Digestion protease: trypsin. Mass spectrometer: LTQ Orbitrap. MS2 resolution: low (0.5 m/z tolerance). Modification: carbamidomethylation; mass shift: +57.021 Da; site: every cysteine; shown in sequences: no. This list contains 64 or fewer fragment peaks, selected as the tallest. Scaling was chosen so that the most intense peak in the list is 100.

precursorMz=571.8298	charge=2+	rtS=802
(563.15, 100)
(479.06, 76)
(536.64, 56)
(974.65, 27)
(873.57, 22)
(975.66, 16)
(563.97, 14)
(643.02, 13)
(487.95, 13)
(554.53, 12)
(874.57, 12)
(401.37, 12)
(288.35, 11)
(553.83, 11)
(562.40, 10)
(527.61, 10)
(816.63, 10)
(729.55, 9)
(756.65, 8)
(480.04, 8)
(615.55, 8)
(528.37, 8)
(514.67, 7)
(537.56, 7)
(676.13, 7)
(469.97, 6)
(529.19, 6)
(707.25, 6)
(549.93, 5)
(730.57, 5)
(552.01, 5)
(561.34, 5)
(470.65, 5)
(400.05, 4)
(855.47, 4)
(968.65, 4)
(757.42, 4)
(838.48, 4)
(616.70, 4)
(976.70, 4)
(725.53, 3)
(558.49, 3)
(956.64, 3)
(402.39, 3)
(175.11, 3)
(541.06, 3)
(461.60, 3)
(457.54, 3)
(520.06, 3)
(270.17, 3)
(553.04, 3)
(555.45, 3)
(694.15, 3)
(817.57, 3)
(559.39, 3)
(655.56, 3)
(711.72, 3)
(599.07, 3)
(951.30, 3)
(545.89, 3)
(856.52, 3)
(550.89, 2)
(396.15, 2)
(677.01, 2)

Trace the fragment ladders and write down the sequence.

The precursor appears at m/z 571.8298 with charge 2+; its neutral mass is 1141.645 Da.

The y-ion series, read from the C-terminus, with a start of 19.018 (water plus a proton):
y2 288.35: +269.33 = possibly L/I + R
y3 401.37: +113.02 = L/I
y5 615.55: +214.18 = possibly D + V, or L/I + T
y6 729.55: +114.00 = N
y7 816.63: +87.08 = S
y8 873.57: +56.94 = G
y9 974.65: +101.08 = T
From the last y ion to the intact peptide (MH+): 168.00 = possibly A + P

The b series is read from the N-terminus and starts from a proton (1.007):
b(n) 270.17: +269.16 = possibly L/I + R
b(n) 528.37: +258.20 = maybe E + E
b(n) 968.65: +440.28 = residues not identified by this step
From the last b ion up to MH+ less water: 155.99 = R

b 968.65 plus y 288.35 differs from the neutral mass plus two protons by 113.34 = L/I

These singly charged ions give only part of the sequence: <gap 168.00>TGSN<gap 214.18>LLR. L is written for L/I.

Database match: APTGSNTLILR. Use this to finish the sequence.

AP accounts for the 168.00 gap (calc. 168.090).
TL accounts for the 214.18 gap (calc. 214.132).
Whole peptide: calculated 1141.646 Da, measured 1141.645.

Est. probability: 0.99
Peaks accounted for: y2 +LR = 288.35; y3 +I = 401.37; y5 +TL = 615.55; y6 +N = 729.55; y7 +S = 816.63; y8 +G = 873.57; y9 +T = 974.65; y9^2 = 487.95; y10^2 +P = 536.64; b3 +APT = 270.17; b6 +GSN = 528.37; b10 = 968.65; y9-H2O = 956.64; y9-H2O^2 = 479.06; y10-H2O^2 = 527.61; b8-NH3 = 725.53; b9-NH3 = 838.48; precursor-H2O^2 = 563.15; y3 iso1 = 402.39; y5 iso1 = 616.70; y6 iso1 = 730.57; y7 iso1 = 817.57; y8 iso1 = 874.57; y9 iso1 = 975.66